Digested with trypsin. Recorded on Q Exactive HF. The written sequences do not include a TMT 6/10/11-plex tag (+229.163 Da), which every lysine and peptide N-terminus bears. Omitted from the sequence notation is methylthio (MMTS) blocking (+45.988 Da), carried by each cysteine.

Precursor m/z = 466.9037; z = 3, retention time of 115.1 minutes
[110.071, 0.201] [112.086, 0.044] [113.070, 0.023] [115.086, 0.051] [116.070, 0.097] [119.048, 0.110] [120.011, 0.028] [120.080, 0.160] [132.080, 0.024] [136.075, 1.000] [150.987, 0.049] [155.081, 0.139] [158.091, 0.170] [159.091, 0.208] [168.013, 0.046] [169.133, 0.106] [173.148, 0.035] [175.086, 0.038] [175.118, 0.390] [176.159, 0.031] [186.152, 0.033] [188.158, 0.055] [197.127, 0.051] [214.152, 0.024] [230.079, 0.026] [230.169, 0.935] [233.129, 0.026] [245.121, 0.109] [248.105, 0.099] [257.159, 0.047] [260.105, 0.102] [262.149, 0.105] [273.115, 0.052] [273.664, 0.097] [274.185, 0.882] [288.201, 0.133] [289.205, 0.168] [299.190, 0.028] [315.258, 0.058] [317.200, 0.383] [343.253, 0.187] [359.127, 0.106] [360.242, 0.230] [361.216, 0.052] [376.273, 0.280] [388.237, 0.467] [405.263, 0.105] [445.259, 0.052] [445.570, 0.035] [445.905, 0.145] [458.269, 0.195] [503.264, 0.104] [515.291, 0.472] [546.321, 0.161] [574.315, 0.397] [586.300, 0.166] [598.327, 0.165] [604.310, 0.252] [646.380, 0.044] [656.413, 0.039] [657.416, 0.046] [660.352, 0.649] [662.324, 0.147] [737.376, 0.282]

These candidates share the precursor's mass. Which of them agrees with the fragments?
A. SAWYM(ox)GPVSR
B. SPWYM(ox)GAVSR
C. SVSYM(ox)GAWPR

Candidate A, SAWYM(ox)GPVSR. Per candidate, the matched b and y ions number 10 for A, 4 for B and 3 for C.

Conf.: 99%
Peak annotations: {"y1": 175.118, "y2": 262.149, "y3": 361.216, "y4": 458.269, "y5": 515.291, "y6": 662.324, "b1": 317.200, "b2": 388.237, "b3": 574.315, "b4": 737.376, "y1-NH3": 158.091, "y2-NH3": 245.121, "y6-CH4SO": 598.327, "a1": 289.205, "a2": 360.242, "a3": 546.321, "prec-CH4SO+++": 445.570, "int GP": 155.081, "int PV-CO": 169.133, "int PV": 197.127, "imm(R-NH3)": 112.086, "imm(Y)": 136.075, "imm(W)": 159.091, "intact tag": 230.169}